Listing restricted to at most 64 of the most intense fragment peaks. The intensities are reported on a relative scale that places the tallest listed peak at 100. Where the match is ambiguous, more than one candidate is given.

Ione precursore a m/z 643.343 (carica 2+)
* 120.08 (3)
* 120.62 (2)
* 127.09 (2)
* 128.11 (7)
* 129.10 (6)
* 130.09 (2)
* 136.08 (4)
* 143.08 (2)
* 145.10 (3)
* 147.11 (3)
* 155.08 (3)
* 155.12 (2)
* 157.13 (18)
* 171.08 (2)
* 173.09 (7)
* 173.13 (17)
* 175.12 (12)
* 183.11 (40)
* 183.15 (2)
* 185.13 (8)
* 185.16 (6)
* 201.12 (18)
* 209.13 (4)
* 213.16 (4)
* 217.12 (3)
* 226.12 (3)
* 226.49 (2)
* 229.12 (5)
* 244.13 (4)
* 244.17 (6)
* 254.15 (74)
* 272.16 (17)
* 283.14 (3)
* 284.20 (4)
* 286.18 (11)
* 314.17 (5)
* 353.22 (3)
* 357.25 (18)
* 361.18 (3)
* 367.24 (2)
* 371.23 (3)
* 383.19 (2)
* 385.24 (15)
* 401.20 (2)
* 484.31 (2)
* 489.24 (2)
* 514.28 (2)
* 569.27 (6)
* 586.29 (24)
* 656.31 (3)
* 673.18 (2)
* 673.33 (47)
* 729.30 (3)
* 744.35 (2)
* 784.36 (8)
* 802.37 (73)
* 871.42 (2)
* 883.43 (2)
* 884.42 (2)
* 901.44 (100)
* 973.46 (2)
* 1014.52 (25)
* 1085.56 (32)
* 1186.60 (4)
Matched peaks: 175.12 y1 +R | 361.18 y3 +GE | 489.24 y4 +Q | 586.29 y5 +P | 673.33 y6 +S | 802.37 y7 +E | 901.44 y8 +V | 1014.52 y9 +I | 1085.56 y10 +A | 1186.60 y11 +T | 201.12 b2 +VT | 272.16 b3 +A | 385.24 b4 +I | 484.31 b5 +V | 569.27 y5-NH3 | 784.36 y7-H2O | 883.43 y8-H2O | 183.11 b2-H2O | 254.15 b3-H2O | 367.24 b4-H2O | 173.13 a2 | 244.17 a3 | 357.25 a4 | 145.10 int. TA-CO | 155.08 int. TA-H2O | 157.13 int. AI-CO | 173.09 int. TA | 185.13 int. AI | 185.16 int. IV-CO | 213.16 int. IV | 226.12 int. PQ | 229.12 int. VE | 284.20 int. AIV | 286.18 int. TAI
Sequence: VTAIVESPQGER
Match confidence: confident
Mods: none
Formula: C54H92N16O20
Cleavages seen: 10 of 11
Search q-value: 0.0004
Stretches of unproven order: G10-E11

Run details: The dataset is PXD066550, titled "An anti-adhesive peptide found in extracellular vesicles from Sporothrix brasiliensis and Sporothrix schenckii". Organism of origin: Sporothrix sp. Extracellular vesicles were isolated from two sporotrichosis agents, Sporothrix brasiliensis and Sporothrix schenckii, grown on solid medium, and their protein cargo was characterised by label-free proteomics to find shared and species-specific components. Three biological replicates per species were run, mostly in technical duplicate. Digestion enzyme: trypsin. Tandem mass spectra were obtained on Orbitrap Exploris 480 by means of HCD fragmentation.